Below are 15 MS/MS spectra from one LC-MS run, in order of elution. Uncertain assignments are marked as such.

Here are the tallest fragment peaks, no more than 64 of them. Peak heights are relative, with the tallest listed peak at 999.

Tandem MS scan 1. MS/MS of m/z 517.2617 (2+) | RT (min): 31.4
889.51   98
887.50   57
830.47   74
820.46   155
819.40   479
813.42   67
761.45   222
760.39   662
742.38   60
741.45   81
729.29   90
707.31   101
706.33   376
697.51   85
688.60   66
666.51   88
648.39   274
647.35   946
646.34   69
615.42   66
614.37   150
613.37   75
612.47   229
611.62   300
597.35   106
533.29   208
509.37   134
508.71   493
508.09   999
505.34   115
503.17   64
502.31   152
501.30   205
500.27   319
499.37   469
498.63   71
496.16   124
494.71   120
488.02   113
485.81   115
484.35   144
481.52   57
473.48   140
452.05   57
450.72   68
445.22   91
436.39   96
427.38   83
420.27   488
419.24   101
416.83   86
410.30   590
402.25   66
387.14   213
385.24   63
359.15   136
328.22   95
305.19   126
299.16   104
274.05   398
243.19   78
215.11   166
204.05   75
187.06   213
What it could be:
#1 SGEINLN[Deamidated]TGK, confident, 98%
Calculated monoisotopic mass: 1032.5088 Da
Order not shown by the fragments: S1-G2
Assigned peaks: 187.06 [y2-17]; 204.05 [y2]; 274.05 [b3]; 305.19 [y3]; 359.15 [a4]; 387.14 [b4]; 402.25 [y4-18]; 420.27 [y4]; 445.22 [y8^2]; 508.09 [p-18^2]; 533.29 [y5]; 597.35 [b6-17]; 614.37 [b6]; 615.42 [b6+i]; 647.35 [y6]; 648.39 [y6+i]; 729.29 [b7]; 760.39 [y7]; 761.45 [y7+i]; 813.42 [b8-17]; 830.47 [b8]; 887.50 [b9]; 889.51 [y8]

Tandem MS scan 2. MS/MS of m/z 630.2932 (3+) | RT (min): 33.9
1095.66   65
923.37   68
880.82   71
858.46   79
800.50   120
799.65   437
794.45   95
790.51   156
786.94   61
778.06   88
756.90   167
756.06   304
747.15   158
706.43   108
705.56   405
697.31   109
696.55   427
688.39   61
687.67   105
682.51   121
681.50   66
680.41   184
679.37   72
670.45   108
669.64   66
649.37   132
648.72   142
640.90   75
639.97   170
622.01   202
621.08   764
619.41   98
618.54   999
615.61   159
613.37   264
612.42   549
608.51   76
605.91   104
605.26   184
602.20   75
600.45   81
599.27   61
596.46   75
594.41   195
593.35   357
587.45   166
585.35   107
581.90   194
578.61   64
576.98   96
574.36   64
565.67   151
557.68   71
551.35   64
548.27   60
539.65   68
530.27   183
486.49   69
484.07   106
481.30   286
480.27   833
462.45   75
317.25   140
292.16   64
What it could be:
#1 AGYSTAKDEN[Deamidated]GNSIYAAR, fairly confident, 90%
#2 AGYSTAKDENGN[Deamidated]SIYAAR, doubtful, 5%
Calculated monoisotopic mass: 1887.8599 Da
Order not shown by the fragments: A1-G2, T5-A6, D8-E9, N10-N12, I14-Y15, A16-R18
Assigned peaks (best match): 292.16 [b3]; 317.25 [y3]; 480.27 [y4 or b5]; 484.07 [y9^2]; 551.35 [b6]; 593.35 [y5]; 605.26 [b12^2]; 639.97 [b13-18^2]; 648.72 [b13^2]; 679.37 [b7]; 680.41 [y6]; 681.50 [y6+i]; 696.55 [b14-18^2 or y13-18^2]; 705.56 [y13^2 or b14^2]; 756.06 [y14^2]; 778.06 [b15-18^2]; 786.94 [b15^2]; 790.51 [y15-18^2]; 794.45 [y7 or b8]; 799.65 [y15^2]; 880.82 [y16^2]; 923.37 [b9]

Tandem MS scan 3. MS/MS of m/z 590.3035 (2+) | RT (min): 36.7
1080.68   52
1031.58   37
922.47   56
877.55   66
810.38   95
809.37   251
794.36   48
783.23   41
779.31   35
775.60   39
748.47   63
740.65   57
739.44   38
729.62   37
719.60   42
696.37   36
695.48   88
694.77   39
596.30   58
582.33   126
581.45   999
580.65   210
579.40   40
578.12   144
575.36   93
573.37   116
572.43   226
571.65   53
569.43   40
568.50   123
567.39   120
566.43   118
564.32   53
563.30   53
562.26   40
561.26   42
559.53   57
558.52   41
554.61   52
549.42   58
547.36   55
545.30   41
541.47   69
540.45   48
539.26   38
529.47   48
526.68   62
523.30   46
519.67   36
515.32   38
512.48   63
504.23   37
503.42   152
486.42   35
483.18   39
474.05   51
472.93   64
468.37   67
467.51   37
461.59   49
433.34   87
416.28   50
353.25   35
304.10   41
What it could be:
#1 VGTLNVYNN[Deamidated]GK, leaning, 80%
#2 VGTLNVYN[Deamidated]NGK, doubtful, 15%
Assigned peaks (best match): 353.25 [b4-18]; 416.28 [y4-17]; 433.34 [y4]; 468.37 [b5-17]; 503.42 [y9-18^2]; 566.43 [b6-18]; 567.39 [b6-17]; 579.40 [y5-17]; 581.45 [p-18^2]; 596.30 [y5]; 695.48 [y6]; 696.37 [y6+i]; 809.37 [y7]; 810.38 [y7+i]; 922.47 [y8]; 1080.68 [y10]

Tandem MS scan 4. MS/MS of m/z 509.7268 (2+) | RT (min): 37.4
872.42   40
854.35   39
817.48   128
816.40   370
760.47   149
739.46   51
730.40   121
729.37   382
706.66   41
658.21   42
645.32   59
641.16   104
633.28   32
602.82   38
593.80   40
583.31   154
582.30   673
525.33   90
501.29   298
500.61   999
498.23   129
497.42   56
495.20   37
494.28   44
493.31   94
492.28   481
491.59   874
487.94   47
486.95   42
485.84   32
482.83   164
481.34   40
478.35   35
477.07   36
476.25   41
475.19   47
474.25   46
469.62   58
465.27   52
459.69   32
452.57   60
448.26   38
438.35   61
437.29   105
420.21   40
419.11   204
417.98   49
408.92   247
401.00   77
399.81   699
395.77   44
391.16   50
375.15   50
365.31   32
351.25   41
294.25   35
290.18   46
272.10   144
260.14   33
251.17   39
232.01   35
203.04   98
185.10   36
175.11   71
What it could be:
#1 N[Deamidated]SSFGSSGFK, confident, 98%
Calculated monoisotopic mass: 1017.4403 Da
Order not shown by the fragments: N1-S2
Assigned peaks: 175.11 [a2]; 185.10 [b2-18]; 203.04 [b2]; 272.10 [b3-18]; 290.18 [b3]; 294.25 [y2]; 351.25 [y3]; 399.81 [y8-18^2]; 408.92 [y8^2]; 419.11 [b4-18]; 437.29 [b4]; 500.61 [p-18^2]; 525.33 [y5]; 582.30 [y6]; 583.31 [y6+i]; 729.37 [y7]; 730.40 [y7+i]; 816.40 [y8]; 817.48 [y8+i]; 854.35 [b9-18]; 872.42 [b9]

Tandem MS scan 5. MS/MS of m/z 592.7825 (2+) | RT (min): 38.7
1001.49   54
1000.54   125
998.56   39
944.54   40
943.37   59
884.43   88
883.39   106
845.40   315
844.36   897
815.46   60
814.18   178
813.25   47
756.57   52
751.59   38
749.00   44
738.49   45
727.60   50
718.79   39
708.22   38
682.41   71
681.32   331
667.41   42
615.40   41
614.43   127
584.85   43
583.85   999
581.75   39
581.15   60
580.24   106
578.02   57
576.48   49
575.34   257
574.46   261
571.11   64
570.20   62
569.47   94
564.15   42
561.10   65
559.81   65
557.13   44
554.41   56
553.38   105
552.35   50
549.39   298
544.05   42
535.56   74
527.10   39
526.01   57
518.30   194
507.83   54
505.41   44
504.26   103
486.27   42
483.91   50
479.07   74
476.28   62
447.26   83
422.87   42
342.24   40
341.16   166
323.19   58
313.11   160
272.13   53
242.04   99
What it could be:
#1 SPGVYYAE[Methyl]ER, tentative, 45%
#2 SPGVYYAEE[Methyl]R, tentative, 45%
Assigned peaks (best match): 242.04 [b3]; 313.11 [a4]; 323.19 [b4-18]; 341.16 [b4]; 447.26 [y3]; 476.28 [a5]; 486.27 [b5-18]; 504.26 [b5]; 505.41 [b5+i]; 518.30 [y4]; 549.39 [y9^2]; 583.85 [p-18^2]; 667.41 [b6]; 681.32 [y5]; 682.41 [y5+i]; 738.49 [b7]; 844.36 [y6]; 845.40 [y6+i]; 943.37 [y7]; 944.54 [y7+i]; 1000.54 [y8]; 1001.49 [y8+i]

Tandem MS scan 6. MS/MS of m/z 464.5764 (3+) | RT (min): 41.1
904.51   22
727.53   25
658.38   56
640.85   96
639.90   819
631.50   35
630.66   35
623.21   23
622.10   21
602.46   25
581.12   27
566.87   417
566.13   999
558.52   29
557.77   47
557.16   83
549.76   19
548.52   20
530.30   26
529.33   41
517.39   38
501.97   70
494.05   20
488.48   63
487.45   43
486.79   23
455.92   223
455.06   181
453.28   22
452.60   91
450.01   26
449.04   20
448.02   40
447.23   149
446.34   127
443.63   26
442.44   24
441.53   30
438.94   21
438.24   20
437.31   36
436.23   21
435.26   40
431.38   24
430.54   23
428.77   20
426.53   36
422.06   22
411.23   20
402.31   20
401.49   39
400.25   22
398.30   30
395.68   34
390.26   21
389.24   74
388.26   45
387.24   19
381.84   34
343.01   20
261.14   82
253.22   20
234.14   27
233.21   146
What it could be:
#1 LFERDENVIQ[Deamidated]K, leaning, 70%
#2 LFERDEN[Deamidated]VIQK, doubtful, 25%
Assigned peaks (best match): 233.21 [a2]; 261.14 [b2]; 389.24 [y3]; 452.60 [b7^2]; 557.16 [y9-18^2]; 566.13 [y9^2]; 602.46 [y5]; 639.90 [y10^2]; 904.51 [b7]

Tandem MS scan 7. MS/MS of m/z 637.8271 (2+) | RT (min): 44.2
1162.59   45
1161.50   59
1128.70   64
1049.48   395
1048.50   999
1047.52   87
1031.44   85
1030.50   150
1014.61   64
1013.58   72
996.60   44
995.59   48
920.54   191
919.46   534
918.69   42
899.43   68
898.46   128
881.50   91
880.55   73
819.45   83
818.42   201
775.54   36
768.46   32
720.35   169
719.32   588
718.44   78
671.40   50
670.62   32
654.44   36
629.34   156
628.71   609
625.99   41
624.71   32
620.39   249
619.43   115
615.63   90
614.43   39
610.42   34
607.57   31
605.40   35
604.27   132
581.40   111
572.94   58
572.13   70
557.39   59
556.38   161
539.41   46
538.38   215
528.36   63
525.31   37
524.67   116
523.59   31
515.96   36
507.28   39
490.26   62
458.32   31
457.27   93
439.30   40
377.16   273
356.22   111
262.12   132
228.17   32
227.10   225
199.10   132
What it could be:
#1 ILETVDNLN[Deamidated]DK, confident, 99%
Calculated monoisotopic mass: 1273.6402 Da
Order not shown by the fragments: D10-K11
Assigned peaks: 199.10 [a2]; 227.10 [b2]; 262.12 [y2]; 356.22 [b3]; 377.16 [y3]; 439.30 [b4-18]; 457.27 [b4]; 458.32 [b4+i]; 490.26 [y4]; 524.67 [y9^2]; 528.36 [a5]; 538.38 [b5-18]; 539.41 [b5-18+i]; 556.38 [b5]; 557.39 [b5+i]; 581.40 [y10^2]; 604.27 [y5]; 605.40 [y5+i]; 628.71 [p-18^2]; 671.40 [b6]; 719.32 [y6]; 720.35 [y6+i]; 768.46 [b7-17]; 818.42 [y7]; 819.45 [y7+i]; 880.55 [b8-18]; 881.50 [b8-17]; 898.46 [b8]; 899.43 [b8+i]; 919.46 [y8]; 920.54 [y8+i]; 995.59 [b9-18]; 1013.58 [b9]; 1030.50 [y9-18]; 1048.50 [y9]; 1049.48 [y9+i]; 1161.50 [y10]; 1162.59 [y10+i]

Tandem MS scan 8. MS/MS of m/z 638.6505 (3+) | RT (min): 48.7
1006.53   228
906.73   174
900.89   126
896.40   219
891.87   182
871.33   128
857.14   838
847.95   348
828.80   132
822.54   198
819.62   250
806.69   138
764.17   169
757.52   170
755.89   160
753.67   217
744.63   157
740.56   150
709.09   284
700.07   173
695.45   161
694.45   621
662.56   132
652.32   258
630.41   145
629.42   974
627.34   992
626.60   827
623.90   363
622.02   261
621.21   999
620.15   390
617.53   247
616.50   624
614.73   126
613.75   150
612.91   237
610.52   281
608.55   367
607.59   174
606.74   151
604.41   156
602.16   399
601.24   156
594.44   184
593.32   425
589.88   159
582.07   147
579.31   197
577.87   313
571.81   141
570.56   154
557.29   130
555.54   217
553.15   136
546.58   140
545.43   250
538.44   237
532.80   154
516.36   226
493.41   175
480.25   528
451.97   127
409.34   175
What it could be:
#1 NSGEQKLN[Deamidated]GYQTLAFSR, fairly confident, 90%
Calculated monoisotopic mass: 1912.9279 Da
Order not shown by the fragments: N1-S2, G3-E4, K6-L7, N8-G9, F15-R17
Assigned peaks: 409.34 [y3]; 480.25 [y4]; 493.41 [y8^2]; 579.31 [y10^2]; 593.32 [y5]; 594.44 [y5+i]; 694.45 [y6]; 695.45 [y6+i]; 700.07 [y12^2]; 753.67 [b14^2]; 757.52 [b7]; 764.17 [y13^2]; 822.54 [y7]; 857.14 [y15^2]

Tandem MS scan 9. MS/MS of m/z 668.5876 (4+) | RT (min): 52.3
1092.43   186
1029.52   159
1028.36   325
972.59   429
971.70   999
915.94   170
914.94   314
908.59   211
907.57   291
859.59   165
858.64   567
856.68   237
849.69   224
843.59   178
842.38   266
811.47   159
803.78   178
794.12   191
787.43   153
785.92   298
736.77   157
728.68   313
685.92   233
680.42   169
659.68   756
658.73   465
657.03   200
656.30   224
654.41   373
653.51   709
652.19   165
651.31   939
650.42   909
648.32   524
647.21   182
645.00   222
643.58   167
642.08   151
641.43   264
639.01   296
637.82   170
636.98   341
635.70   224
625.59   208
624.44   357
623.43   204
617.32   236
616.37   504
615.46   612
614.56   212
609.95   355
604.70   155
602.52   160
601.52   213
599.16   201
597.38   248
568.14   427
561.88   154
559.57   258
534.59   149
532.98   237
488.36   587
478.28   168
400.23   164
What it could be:
#1 INNKENEIEEEEKLDNIQLEAR selected as M+1, confident, 99%
Calculated monoisotopic mass: 2669.3144 Da
Order not shown by the fragments: I1-N6, E10-N16, L19-R22
Assigned peaks: 478.28 [b8^2]; 488.36 [y4]; 648.32 [b16^3]; 653.51 [y16^3]; 794.12 [y13^2]; 842.38 [b7]; 858.64 [y14^2]; 971.70 [b16^2]; 1028.36 [b17^2]

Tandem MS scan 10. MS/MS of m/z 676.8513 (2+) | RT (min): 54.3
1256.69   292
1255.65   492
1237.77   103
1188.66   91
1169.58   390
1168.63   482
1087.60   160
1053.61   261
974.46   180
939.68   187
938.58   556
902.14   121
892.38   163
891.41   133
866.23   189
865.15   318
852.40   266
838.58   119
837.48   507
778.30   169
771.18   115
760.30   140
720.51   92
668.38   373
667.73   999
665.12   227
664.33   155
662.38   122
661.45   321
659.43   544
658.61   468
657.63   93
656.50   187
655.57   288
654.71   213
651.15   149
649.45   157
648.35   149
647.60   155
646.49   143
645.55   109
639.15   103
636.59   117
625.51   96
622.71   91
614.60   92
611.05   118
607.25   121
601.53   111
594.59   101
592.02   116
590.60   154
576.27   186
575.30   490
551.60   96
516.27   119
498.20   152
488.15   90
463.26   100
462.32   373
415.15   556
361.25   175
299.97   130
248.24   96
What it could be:
#1 PSDDTYVLTLTK, confident, 99%
Calculated monoisotopic mass: 1351.6871 Da
Order not shown by the fragments: Y6-V7, T11-K12
Assigned peaks: 248.24 [y2]; 361.25 [y3]; 415.15 [b4]; 462.32 [y4]; 463.26 [y4+i]; 488.15 [a5]; 498.20 [b5-18]; 516.27 [b5]; 575.30 [y5]; 576.27 [y5+i]; 667.73 [p-18^2]; 760.30 [b7-18]; 778.30 [b7]; 837.48 [y7]; 838.58 [y7+i]; 891.41 [b8]; 938.58 [y8]; 939.68 [y8+i]; 974.46 [b9-18]; 1053.61 [y9]; 1087.60 [b10-18]; 1168.63 [y10]; 1169.58 [y10+i]; 1188.66 [b11-18]; 1255.65 [y11]; 1256.69 [y11+i]

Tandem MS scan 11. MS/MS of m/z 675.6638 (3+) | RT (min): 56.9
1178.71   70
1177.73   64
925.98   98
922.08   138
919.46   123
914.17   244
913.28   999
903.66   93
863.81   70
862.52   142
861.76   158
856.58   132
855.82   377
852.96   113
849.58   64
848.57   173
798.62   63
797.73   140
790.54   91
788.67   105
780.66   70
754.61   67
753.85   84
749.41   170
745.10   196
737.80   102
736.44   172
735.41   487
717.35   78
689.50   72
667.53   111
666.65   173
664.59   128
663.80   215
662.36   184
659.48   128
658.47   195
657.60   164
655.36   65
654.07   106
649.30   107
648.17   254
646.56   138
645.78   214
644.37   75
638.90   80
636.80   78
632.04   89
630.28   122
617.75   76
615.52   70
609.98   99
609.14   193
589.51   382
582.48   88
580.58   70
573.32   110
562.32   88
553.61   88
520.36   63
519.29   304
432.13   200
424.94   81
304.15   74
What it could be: unknown

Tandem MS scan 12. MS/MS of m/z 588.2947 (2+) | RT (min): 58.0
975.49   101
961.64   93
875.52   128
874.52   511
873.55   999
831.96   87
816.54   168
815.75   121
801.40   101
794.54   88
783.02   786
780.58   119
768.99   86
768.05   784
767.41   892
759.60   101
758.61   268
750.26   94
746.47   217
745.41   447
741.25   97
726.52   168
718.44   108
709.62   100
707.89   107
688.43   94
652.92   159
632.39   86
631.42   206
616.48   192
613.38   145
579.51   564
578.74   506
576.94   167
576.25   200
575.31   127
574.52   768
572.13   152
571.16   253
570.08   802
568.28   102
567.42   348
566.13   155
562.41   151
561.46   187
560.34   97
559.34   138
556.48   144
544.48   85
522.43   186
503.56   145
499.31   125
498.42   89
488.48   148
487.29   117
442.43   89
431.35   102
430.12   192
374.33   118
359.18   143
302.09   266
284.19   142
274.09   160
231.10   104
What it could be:
#1 DWGAEELNLK selected as M+1, confident, 99%
Calculated monoisotopic mass: 1173.5666 Da
Order not shown by the fragments: D1-W2, N8-K10
Assigned peaks: 274.09 [a2]; 284.19 [b2-18]; 302.09 [b2]; 359.18 [b3]; 374.33 [y3]; 430.12 [b4]; 487.29 [y4]; 559.34 [b5]; 578.74 [p-18^2]; 616.48 [y5]; 688.43 [b6]; 745.41 [y6]; 746.47 [y6+i]; 801.40 [b7]; 816.54 [y7]; 873.55 [y8]; 874.52 [y8+i]

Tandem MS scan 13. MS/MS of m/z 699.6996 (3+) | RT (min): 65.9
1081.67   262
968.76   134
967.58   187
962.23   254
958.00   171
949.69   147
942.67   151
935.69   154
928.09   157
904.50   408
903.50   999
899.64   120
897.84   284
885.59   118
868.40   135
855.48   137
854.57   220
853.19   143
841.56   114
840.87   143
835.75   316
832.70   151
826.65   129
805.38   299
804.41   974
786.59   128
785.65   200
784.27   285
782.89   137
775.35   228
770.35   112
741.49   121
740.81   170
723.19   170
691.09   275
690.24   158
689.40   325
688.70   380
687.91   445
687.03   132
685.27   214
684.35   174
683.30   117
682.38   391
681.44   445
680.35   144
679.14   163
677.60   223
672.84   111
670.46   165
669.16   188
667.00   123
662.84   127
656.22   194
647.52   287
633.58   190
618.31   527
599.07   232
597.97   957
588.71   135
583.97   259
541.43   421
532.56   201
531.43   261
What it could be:
#1 LDDKPDAVINIVDASNIER, confident, 99%
Calculated monoisotopic mass: 2096.0750 Da
Order not shown by the fragments: L1-D6, A7-V8, N16-I17
Assigned peaks: 531.43 [y4]; 541.43 [b10^2]; 597.97 [b11^2]; 618.31 [y5]; 647.52 [b12^2]; 684.35 [b6]; 689.40 [y6]; 690.24 [y6+i]; 784.27 [b15^2]; 804.41 [y7]; 805.38 [y7+i]; 854.57 [b8]; 855.48 [b8+i]; 897.84 [b17^2]; 903.50 [y8]; 904.50 [y8+i]; 962.23 [b18^2]; 967.58 [b9]; 968.76 [b9+i]; 1081.67 [b10]

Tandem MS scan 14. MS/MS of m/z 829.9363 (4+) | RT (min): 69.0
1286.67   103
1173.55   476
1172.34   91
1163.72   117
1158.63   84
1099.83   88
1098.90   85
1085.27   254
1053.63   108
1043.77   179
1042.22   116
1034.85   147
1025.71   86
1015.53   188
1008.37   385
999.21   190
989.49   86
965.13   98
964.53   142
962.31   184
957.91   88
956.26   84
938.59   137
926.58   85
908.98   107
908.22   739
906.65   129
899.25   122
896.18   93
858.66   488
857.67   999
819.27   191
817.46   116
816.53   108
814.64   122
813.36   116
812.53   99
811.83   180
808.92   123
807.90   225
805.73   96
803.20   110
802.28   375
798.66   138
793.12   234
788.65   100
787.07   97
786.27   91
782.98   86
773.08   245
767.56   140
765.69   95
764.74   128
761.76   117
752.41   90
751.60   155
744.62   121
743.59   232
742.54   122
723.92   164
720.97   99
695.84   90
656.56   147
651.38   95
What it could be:
#1 ILDAKDLFVSQASLTGESEPIEKTPNVSAQK selected as M+1, doubtful, 35%
#2 ILDAKDLFVSQASLTGESEPIEKTPN[Deamidated]VSAQK, doubtful, 35%
#3 ILDAKDLFVSQASLTGESEPIEKTPNVSAQ[Deamidated]K, doubtful, 10%
Assigned peaks (best match): 656.56 [b6 or y12^2]; 743.59 [y7]; 744.62 [y7+i]; 751.60 [b7-18 or b14^2]; 802.28 [b15^2]; 857.67 [y16^2]; 908.22 [y17^2]; 938.59 [b18^2]; 1008.37 [y19^2]; 1043.77 [y20^2]

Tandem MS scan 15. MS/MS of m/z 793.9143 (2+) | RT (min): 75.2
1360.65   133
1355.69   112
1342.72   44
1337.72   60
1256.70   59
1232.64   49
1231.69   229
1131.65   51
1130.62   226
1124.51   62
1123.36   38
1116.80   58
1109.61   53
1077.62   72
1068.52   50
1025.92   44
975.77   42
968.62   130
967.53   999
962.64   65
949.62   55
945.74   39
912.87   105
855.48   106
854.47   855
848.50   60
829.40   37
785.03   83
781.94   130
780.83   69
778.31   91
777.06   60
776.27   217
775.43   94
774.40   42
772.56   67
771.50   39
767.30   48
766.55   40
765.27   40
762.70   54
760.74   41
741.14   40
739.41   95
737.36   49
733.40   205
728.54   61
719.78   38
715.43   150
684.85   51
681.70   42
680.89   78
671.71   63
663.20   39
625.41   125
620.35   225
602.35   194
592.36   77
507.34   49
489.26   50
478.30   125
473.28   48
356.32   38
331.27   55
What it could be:
#1 ILETYLN[Deamidated]NFFVGR, fairly confident, 90%
#2 ILETYLNN[Deamidated]FFVGR, doubtful, 5%
Calculated monoisotopic mass: 1585.8140 Da
Order not shown by the fragments: G12-R13
Assigned peaks (best match): 331.27 [y3]; 356.32 [b3]; 478.30 [y4]; 592.36 [a5]; 602.35 [b5-18]; 620.35 [b5]; 625.41 [y5]; 680.89 [y11^2]; 715.43 [b6-18]; 733.40 [b6]; 737.36 [y12^2]; 739.41 [y6]; 785.03 [p-18^2]; 848.50 [b7]; 854.47 [y7]; 855.48 [y7+i]; 962.64 [b8]; 967.53 [y8]; 968.62 [y8+i]; 1109.61 [b9]; 1130.62 [y9]; 1131.65 [y9+i]; 1231.69 [y10]; 1232.64 [y10+i]; 1256.70 [b10]; 1337.72 [b11-18]; 1342.72 [y11-18]; 1355.69 [b11]; 1360.65 [y11]

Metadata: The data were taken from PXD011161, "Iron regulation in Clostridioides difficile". organism=Clostridioides difficile 050-P50-2011. Cells lysed by sonication in urea/thiourea/CHAPS buffer, acetone precipitation, SDS-PAGE with lanes cut into 10 slices, in-gel trypsin digestion; nanoLC (self-packed C18, 80 min acetic acid/acetonitrile gradient) on an Orbitrap Elite. Enzyme: trypsin. How were the spectra acquired? On LTQ Orbitrap Elite, using CID. MS2 resolution: low (0.5 m/z tolerance).